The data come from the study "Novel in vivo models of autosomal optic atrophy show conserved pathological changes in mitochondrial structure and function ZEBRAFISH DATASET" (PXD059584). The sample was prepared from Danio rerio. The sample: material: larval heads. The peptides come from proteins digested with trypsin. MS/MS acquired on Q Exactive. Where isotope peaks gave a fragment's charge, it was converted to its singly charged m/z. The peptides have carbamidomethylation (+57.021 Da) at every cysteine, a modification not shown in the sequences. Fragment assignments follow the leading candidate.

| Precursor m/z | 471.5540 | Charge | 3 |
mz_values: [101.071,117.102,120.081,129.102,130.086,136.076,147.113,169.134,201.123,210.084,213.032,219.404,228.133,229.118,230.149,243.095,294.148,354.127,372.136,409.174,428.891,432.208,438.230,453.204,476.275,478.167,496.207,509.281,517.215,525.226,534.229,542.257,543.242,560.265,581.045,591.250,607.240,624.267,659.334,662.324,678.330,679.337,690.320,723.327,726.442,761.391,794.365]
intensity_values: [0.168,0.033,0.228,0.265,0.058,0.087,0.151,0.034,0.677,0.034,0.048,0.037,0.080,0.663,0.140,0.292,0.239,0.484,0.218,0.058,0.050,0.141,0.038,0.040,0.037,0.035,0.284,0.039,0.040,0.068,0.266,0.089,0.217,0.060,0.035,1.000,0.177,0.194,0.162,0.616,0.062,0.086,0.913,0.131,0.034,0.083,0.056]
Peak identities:
y1 +K 147.11
y2 +M[Oxidation] 294.15
y3 +D 409.17
y4 +S 496.21
y5 +Q 624.27
y6 +V 723.33
b4 534.23
b5 +G 591.25
b6 +V 690.32
y1-H2O 129.10
y1-NH3 130.09
y2-CH4SO 230.15
y4-CH4SO 432.21
y5-CH4SO 560.27
y5-NH3 607.24
y6-CH4SO 659.33
a6 662.32
int(VQ) 228.13
imm. Q 101.07
imm. F 120.08
Rank 1: RFDDGVVQSDM[Oxidation]K
ID confidence: confident, 99%
Competing matches: none found
Formula: C58H93N17O22S; Calculated mass: 1411.6402 Da; Error: -0.0 ppm; Intensity explained: 60%; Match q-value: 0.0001; Organism: Danio rerio; Order not fixed by the main ion series: R1-D4